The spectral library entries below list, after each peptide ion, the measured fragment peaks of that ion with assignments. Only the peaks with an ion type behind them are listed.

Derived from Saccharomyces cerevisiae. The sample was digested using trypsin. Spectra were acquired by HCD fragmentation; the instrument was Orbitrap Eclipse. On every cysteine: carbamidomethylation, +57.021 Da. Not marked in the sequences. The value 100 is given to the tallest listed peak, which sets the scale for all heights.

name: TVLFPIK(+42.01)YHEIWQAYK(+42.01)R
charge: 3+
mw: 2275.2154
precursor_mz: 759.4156
MZ: [908.482, 173.129, 201.124, 982.518, 1272.650, 982.016, 1435.715, 314.209, 893.464, 381.251, 1135.591, 1039.060, 803.414, 1006.549, 1038.558, 707.385, 233.166, 579.326, 810.416, 860.456, 1605.818, 859.956, 544.315, 183.150, 508.289, 681.373, 175.119, 636.830, 261.160, 899.974, 528.320, 973.513, 718.863, 345.226, 718.362, 1719.909, 1815.958, 899.472, 1718.908, 358.214, 159.092, 211.145, 973.012]
rel_int: [100, 88, 57, 38, 33, 29, 29, 29, 28, 23, 23, 22, 22, 19, 15, 14, 14, 12, 11, 10, 9, 8, 8, 8, 7, 6, 6, 5, 5, 5, 4, 4, 4, 4, 3, 3, 3, 3, 2, 2, 2, 2, 2]
ann: ["y13++", "a2", "b2", "y14++ iso1", "y9", "y14++", "y10", "b3", "y6", "PIK(+42.01) internal", "y8", "y15++ iso1", "y11++", "y7", "y15++", "y5", "LF-CO internal", "y4", "PIK(+42.01)YHE internal", "y12++ iso1", "y11", "y12++", "PIK(+42.01)Y internal", "PI-CO internal", "y3", "PIK(+42.01)YH internal", "y1", "y9++", "LF internal", "y13-NH3++", "FPIK(+42.01) internal", "y14-NH3++", "y10++ iso1", "y2", "y10++", "y12 iso1", "y13", "y13-H2O++", "y12", "LFP internal", "Imm-W", "PI internal", "y14-H2O++"]
Assignment confidence: 0.90

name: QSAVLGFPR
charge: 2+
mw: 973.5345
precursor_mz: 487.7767
MZ: [589.347, 476.262, 478.770, 759.452, 688.415, 846.483, 255.146, 198.087, 369.177, 272.172, 216.098, 269.125, 368.193, 287.136, 175.119, 419.241, 188.103, 143.118, 120.081, 270.109, 101.071, 199.072, 828.476, 481.278, 386.204, 185.165, 538.298, 258.145, 171.113, 402.214, 341.220, 295.177, 685.368, 213.160, 572.321]
rel_int: [100, 100, 69, 50, 36, 23, 21, 17, 16, 14, 14, 14, 11, 11, 10, 8, 7, 6, 5, 5, 4, 4, 3, 3, 3, 3, 3, 2, 2, 2, 2, 2, 2, 2, 2]
ann: ["y5", "y4", "precursor-H2O++", "y7", "y6", "y8", "y2-NH3", "b2-H2O", "b4-NH3", "y2", "b2", "b3-H2O", "b4-H2O", "b3", "y1", "y3", "a2", "AV-CO internal", "Imm-F", "b3-NH3", "a1", "b2-NH3", "y8-H2O", "b5-H2O", "b4", "VL-CO internal", "b6-H2O", "SAV internal", "AV internal", "y3-NH3", "AVLG internal", "y5++", "b7-H2O", "VL internal", "y5-NH3"]
Assignment confidence: 0.99

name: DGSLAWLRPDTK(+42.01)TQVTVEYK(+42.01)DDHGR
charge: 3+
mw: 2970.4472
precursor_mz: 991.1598
MZ: [1261.584, 369.200, 1061.466, 1160.536, 932.424, 1360.654, 260.088, 899.476, 175.120, 484.229, 769.361, 599.255, 444.210, 1611.821, 1264.629, 1483.761, 1111.559, 1382.711, 1171.596, 1300.154, 355.162, 242.078, 1043.454, 232.141, 1488.714, 1212.609, 426.200, 631.296, 1589.763, 630.290, 1465.749, 373.173, 466.716, 1244.567, 1243.573, 522.232, 1115.047, 1256.127, 1291.647]
rel_int: [100, 89, 81, 57, 57, 38, 37, 36, 30, 28, 27, 26, 23, 22, 22, 21, 21, 19, 18, 18, 18, 18, 16, 14, 14, 13, 12, 12, 12, 12, 12, 12, 11, 11, 11, 10, 10, 10, 9]
ann: ["y10", "y3", "y8", "y9", "y7", "y11", "b3", "b8", "y1", "y4", "y6", "y5", "b5", "b14", "y20++", "b13", "b10", "b12", "y19++", "y21++", "b4-H2O", "b3-H2O", "y8-H2O", "y2", "y12", "b11", "b5-H2O", "y10++", "y13", "b6", "b13-H2O", "b4", "y7++", "y10-NH3", "y10-H2O", "y8-H2O++", "y18++", "y20-NH3++", "y21-NH3++"]
Assignment confidence: 0.90

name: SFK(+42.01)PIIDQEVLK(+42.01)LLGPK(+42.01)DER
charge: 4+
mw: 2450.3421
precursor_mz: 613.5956
MZ: [743.369, 405.214, 856.452, 686.347, 969.536, 615.350, 284.198, 304.162, 343.678, 372.188, 439.256, 383.265, 397.281, 244.093, 728.434, 381.250, 1139.640, 373.136, 229.119, 207.113, 175.119, 419.189, 589.297, 256.203, 696.355, 428.732, 201.123, 383.193, 1252.729, 502.266, 843.458, 1100.561, 357.177, 472.205, 235.108, 587.358, 258.109, 1312.718, 440.217, 1199.626, 626.862]
rel_int: [100, 52, 46, 37, 34, 26, 24, 19, 16, 13, 12, 11, 10, 10, 10, 9, 9, 8, 8, 7, 7, 7, 6, 5, 5, 5, 5, 5, 5, 4, 4, 4, 4, 4, 4, 4, 4, 3, 3, 3, 3]
ann: ["y6", "b3", "y7", "y5", "y8", "b5", "LK(+42.01) internal", "y2", "y5++", "y6++", "PIID internal", "VLK(+42.01) internal", "LK(+42.01)L internal", "DQ internal", "b6", "K(+42.01)PI internal", "y9", "DQE internal", "ID internal", "a2", "y1", "y3", "y4", "LK(+42.01)-CO internal", "PIIDQE internal", "y7++", "ID-CO internal", "PK(+42.01)D internal", "y10", "b4", "b7", "b9", "IDQ internal", "DQEV internal", "b2", "a5", "QE internal", "b11", "GPK(+42.01)D internal", "b10", "y10++"]
Assignment confidence: 0.90

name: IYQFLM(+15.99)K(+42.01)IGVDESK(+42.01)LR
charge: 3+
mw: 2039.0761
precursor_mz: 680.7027
MZ: [945.500, 789.411, 545.342, 674.384, 249.160, 175.119, 1058.585, 888.480, 405.214, 431.234, 982.505, 812.400, 277.155, 341.220, 1228.690, 318.150, 288.206, 458.308, 552.281, 748.407, 656.374, 408.196]
rel_int: [100, 54, 23, 23, 23, 17, 16, 15, 14, 11, 10, 10, 8, 7, 6, 6, 6, 6, 5, 5, 4, 4]
ann: ["y8", "y6", "y4", "y5", "a2", "y1", "y9", "y7", "b3", "LM(+15.99)K(+42.01) internal", "b7", "b6", "b2", "K(+42.01)IG internal", "y10", "M(+15.99)K(+42.01) internal", "y2", "y3", "b4", "b6-CH4SO", "y5-H2O", "FLM(+15.99) internal"]
Assignment confidence: 0.90